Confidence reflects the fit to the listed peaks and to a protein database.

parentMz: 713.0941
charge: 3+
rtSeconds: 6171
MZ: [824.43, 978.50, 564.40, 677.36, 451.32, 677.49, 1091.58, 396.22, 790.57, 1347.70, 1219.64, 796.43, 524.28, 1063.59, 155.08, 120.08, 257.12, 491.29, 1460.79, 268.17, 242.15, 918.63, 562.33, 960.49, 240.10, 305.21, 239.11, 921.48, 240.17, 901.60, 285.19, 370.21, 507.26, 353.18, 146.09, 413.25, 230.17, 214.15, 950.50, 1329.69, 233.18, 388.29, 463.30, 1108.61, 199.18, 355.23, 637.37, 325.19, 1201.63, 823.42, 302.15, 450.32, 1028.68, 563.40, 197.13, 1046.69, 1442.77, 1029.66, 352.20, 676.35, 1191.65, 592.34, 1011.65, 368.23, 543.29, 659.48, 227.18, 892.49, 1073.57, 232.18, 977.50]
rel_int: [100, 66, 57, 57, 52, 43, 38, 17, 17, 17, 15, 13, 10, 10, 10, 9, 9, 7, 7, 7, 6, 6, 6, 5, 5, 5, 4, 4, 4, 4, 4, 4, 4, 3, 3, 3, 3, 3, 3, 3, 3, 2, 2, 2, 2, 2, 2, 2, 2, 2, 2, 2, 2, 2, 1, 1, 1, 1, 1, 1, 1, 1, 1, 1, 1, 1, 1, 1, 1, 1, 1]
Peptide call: [+304.2071]-WADFPGLQQLLLK[+304.2071] (confidence 0.99)
Chemical formula: C90[13C]14H163N19[15N]4O24
Monoisotopic mass: 2136.2592 Da
Precursor error: +0.6 ppm
Bonds covered: 12 of 12
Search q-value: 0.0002
Source protein: FRY microtubule binding protein (Fry, A0A096MKB4)
Neutral mass: 2136.260 Da
Interpreted peaks: 120.08 immonium F | 155.08 internal-PG | 199.18 internal-LL-CO | 214.15 internal-LQ-CO | 227.18 internal-LL | 242.15 internal-LQ | 257.12 internal-QQ | 268.17 internal-PGL | 302.15 internal-FPG | 305.21 cleaved tag | 355.23 internal-QLL | 370.21 internal-LQQ | 396.22 internal-PGLQ | 451.32 y1 | 463.30 a1 | 491.29 b1 | 524.28 internal-PGLQQ | 562.33 b2 | 564.40 y2 | 637.37 internal-PGLQQL | 659.48 y3-H2O | 677.36 b3 | 677.49 y3 | 790.57 y4 | 796.43 a4 | 824.43 b4 | 901.60 y5-NH3 | 918.63 y5 | 921.48 b5 | 950.50 a6 | 960.49 b6-H2O | 978.50 b6 | 1029.66 y6-NH3 | 1046.69 y6 | 1063.59 a7 | 1073.57 b7-H2O | 1091.58 b7 | 1191.65 a8 | 1201.63 b8-H2O | 1219.64 b8 | 1329.69 b9-H2O | 1347.70 b9 | 1442.77 b10-H2O | 1460.79 b10

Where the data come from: Organism: Rattus norvegicus. Experimental condition: material: hippocampus; time: aged (70 weeks old at start); tmt mix: ethanol gavage and water gavage rats; fraction: 23. The enzyme used for digestion was trypsin. What were the spectra measured on? Q Exactive HF.